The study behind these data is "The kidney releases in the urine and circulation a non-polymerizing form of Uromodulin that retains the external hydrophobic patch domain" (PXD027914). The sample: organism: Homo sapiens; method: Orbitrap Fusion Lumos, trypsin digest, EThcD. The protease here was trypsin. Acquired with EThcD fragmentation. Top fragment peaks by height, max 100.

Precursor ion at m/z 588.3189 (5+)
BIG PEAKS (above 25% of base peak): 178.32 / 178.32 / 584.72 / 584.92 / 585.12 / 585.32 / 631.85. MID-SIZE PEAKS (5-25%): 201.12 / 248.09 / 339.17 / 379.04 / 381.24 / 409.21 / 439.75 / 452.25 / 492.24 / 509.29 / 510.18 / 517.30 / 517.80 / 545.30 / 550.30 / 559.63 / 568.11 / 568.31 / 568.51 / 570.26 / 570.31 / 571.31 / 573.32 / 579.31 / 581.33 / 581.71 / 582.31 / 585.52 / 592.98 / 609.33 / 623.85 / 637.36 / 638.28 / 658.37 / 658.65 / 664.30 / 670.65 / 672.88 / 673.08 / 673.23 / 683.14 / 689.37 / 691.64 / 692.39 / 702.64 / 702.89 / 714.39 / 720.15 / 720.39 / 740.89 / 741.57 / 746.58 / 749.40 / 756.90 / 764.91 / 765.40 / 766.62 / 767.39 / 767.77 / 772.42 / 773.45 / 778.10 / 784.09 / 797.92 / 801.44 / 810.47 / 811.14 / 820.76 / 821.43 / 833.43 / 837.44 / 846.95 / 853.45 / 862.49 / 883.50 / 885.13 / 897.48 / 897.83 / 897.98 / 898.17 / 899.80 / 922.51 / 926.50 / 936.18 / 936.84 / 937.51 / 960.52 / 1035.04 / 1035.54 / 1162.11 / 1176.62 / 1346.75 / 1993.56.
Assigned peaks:
517.30 y9 2+
581.33 y10 2+
631.85 y11 2+
897.98 y16 2+
381.24 z3
509.29 z9 2+
573.32 z10 2+
623.85 z11 2+
740.89 z13 2+
797.92 z14 2+
833.43 z15 2+
767.77 z21 3+
810.47 z22 3+
897.83 z24 3+
936.18 z25 3+
764.91 b14 2+
592.98 b16 3+
248.09 c2
510.18 c4
638.28 c5
545.30 c9 2+
637.36 c11 2+
672.88 c12 2+
846.95 c15 2+
897.48 c16 2+
1035.04 c18 2+
853.45 c23 3+
936.84 c25 3+
584.72 precursor-H2O 5+
584.92 precursor-NH3 5+
517.80 y9 2+ isotope
585.12 precursor-NH3 5+ isotope
585.32 precursor-NH3 5+ 2nd isotope
585.52 precursor-NH3 5+ 3rd isotope
765.40 b14 2+ isotope
898.17 z24 3+ isotope
1035.54 c18 2+ isotope
Peptide: DDDFKKPIIAIANSFTQFVPGHVHLK (0.99)
Formula: C137H209N35O37
Calculated mass: 2936.5549 Da
Bond coverage: 16 of 25
Precursor neutral mass: 2936.558 Da
Order not shown by the fragments: D3-F4, K6-I9, V19-V23, H24-L25